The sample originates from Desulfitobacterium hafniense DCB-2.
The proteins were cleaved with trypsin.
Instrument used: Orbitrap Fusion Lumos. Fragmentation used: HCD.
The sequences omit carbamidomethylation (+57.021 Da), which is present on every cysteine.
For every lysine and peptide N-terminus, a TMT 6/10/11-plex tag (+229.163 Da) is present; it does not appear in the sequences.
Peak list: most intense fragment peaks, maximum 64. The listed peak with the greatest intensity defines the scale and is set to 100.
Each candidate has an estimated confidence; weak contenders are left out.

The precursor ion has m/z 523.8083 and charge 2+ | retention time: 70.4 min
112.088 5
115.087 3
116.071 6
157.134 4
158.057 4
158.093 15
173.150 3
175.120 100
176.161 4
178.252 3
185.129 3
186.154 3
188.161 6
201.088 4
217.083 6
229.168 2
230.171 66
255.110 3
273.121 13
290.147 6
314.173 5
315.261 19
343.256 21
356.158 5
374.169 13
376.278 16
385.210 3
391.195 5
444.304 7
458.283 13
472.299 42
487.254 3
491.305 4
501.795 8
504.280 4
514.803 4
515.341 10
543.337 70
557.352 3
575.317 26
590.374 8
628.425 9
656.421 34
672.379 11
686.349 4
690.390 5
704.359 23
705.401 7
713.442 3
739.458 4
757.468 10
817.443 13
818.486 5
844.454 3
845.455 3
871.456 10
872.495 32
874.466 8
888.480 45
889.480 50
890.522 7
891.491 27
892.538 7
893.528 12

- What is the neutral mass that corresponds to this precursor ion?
  Neutral mass = 2 × (m/z − 1.00728) = 1045.602 Da.

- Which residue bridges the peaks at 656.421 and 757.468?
  Here the gap is 101.047, a match for threonine (T) with its residue mass of 101.048.

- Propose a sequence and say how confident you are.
  * IEAITDR, 99%

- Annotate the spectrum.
  175.12 y1+ | 543.34 b3+ | 230.17 intact tag | 472.30 b2+ | 656.42 b4+ | 872.50 b6+ | 575.32 y5+ | 704.36 y6+ | 343.26 b1+ | 315.26 a1+ | 158.09 y1-NH3+ | 273.12 y2-NH3+ | 374.17 y3-NH3+ | 515.34 a3+ | 757.47 b5+ | 628.43 a4+ | 444.30 a2+ | 217.08 internal-TD | 290.15 y2+ | 314.17 internal-EAI | 112.09 imm(R-NH3) | 391.20 y3+ | 201.09 internal-EA | 504.28 y4+ | 514.80 prec-H2O++ | 157.13 internal-AI-CO | 739.46 b5-H2O+ | 686.35 y6-H2O+ | 185.13 internal-AI | 487.25 y4-NH3+

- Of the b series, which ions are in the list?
  b1, b2, b3, b4, b5 and b6.